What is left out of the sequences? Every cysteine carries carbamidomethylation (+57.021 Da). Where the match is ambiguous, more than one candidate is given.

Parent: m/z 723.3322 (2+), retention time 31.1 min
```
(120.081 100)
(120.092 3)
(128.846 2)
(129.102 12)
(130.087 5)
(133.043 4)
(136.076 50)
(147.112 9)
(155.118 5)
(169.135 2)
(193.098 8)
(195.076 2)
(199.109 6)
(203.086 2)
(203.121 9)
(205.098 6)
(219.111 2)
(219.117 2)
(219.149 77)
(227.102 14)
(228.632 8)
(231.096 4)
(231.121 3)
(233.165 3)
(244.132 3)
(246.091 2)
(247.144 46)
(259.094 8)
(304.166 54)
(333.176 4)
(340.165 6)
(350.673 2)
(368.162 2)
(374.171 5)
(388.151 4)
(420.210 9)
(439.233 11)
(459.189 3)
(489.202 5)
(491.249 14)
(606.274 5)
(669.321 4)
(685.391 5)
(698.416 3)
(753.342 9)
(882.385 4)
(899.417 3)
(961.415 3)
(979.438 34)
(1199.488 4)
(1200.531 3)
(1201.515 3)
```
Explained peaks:
y1: 147.112
y3: 333.176
y4: 420.210
y5: 491.249
y6: 606.274
y7: 753.342
y8: 882.385
y9: 979.438
b2: 247.144
b3: 304.166
y1-H2O: 129.102
y1-NH3: 130.087
a2: 219.149
internal PE-CO: 199.109
internal FG: 205.098
internal PE: 227.102
internal FGY: 368.162
internal PEF: 374.171
internal PEFD: 489.202
F immonium: 120.081
Y immonium: 136.076
Top hit: VFGYPEFDASGEK
Confidence in the match: 99%
Chemical formula: C67H92N14O22; Theoretical neutral mass: 1444.6511 Da; Error: -0.8 ppm; Backbone bonds with an ion: 10 of 12; Neutral mass: 1444.650 Da; Residues the ladder does not order: V1-F2, G11-E12

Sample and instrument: Digestion protease: trypsin. Acquisition details: instrument Q Exactive HF, fragmentation HCD.